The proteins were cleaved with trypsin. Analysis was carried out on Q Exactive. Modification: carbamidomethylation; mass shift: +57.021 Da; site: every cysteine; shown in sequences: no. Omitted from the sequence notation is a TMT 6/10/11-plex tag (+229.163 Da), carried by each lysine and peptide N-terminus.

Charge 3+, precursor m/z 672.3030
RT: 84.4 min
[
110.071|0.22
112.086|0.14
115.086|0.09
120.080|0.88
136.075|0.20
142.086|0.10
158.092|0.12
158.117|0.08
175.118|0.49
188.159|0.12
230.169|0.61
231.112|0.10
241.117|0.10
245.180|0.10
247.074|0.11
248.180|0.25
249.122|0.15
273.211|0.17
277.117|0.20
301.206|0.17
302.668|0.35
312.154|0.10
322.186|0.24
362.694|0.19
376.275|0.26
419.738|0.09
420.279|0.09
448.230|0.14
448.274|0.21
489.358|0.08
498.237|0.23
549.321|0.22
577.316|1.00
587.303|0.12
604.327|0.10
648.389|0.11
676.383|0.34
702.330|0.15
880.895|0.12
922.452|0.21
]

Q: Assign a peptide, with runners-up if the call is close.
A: AFEVMDEFDGRS(+79.97)FR
Estimated confidence: secure

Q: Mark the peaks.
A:
- imm R-17, 112.09
- imm F, 120.08
- y(1)-17, 158.09
- y(1), 175.12
- tag ion, 230.17
- internal MD, 247.07
- internal FE-28, 249.12
- a(1), 273.21
- internal FE, 277.12
- b(1), 301.21
- y(5)-98^2, 302.67
- y(2), 322.19
- a(2), 420.28
- b(2), 448.27
- y(8)-98^2, 498.24
- a(3), 549.32
- b(3), 577.32
- y(5)-98, 604.33
- a(4), 648.39
- b(4), 676.38
- b(6), 922.45

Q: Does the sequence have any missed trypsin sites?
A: Cleavage was missed after R11, for a total of 1.

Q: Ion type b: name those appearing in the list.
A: b1, b2, b3, b4 and b6.